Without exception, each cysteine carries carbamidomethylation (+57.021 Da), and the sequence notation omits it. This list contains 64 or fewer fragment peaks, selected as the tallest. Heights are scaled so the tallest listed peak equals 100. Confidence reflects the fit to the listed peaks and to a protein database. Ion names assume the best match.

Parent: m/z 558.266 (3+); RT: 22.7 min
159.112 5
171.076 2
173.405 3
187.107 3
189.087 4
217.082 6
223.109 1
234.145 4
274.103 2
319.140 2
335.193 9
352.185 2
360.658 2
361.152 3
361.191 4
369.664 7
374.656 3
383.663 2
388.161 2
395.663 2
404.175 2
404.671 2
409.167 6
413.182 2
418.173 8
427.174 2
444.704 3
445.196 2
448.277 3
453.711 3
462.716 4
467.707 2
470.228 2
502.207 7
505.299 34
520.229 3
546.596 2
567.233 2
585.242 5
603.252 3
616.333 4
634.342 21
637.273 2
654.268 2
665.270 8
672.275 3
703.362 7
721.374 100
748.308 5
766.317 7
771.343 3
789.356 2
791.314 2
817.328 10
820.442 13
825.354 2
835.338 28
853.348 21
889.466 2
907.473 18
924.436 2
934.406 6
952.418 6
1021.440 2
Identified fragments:
y_7: 721.374
y_5: 505.299
b_7-H2O: 835.338
y_6: 634.342
b_7: 853.348
y_9: 907.473
y_8: 820.442
y_3: 335.193
b_5: 665.270
b_7-H2O²⁺: 418.173
y_7-H2O: 703.362
b_6: 766.317
b_4: 502.207
int(SE): 217.082
b_8-H2O: 934.406
b_8: 952.418
b_6-H2O: 748.308
int(SV-CO): 159.112
int(TS): 189.087
y_2: 234.145
y_7²⁺: 361.191
y_6-H2O: 616.333
int(SV): 187.107
y_4: 448.277
b_9²⁺: 520.229
b_6-H2O²⁺: 374.656
b_9-H2O: 1021.440
y_7-H2O²⁺: 352.185
y_9-H2O: 889.466
a_5: 637.273
int(SEG): 274.103
a_7: 825.354
int(TS-H2O): 171.076
b_7²⁺: 427.174
b_8-H2O²⁺: 467.707
b_6²⁺: 383.663
b_3: 388.161
a_2: 223.109
Top hit: YSHNYTSVSEGLTSK
Probability correct: 0.99
Modified residues: none
Calculated monoisotopic mass: 1671.7740 Da
Bond coverage: 11 of 14
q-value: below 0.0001
From protein: Leucine-specific-binding protein (livK, A0A0D8FQH3)
Protein's organism: Ferrimicrobium acidiphilum
Specificity: one end was not made by the enzyme

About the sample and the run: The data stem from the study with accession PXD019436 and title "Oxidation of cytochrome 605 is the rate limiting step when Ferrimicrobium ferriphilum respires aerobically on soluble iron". In terms of species, the sample is from Ferrimicrobium acidiphilum DSM 19497. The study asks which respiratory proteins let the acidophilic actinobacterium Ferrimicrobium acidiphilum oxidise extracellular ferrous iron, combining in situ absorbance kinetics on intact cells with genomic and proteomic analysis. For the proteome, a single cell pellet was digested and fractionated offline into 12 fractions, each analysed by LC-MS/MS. Experimental condition: strain: DSM 19497; material: cells. The digesting enzyme was trypsin. Instrument: Orbitrap Fusion, HCD.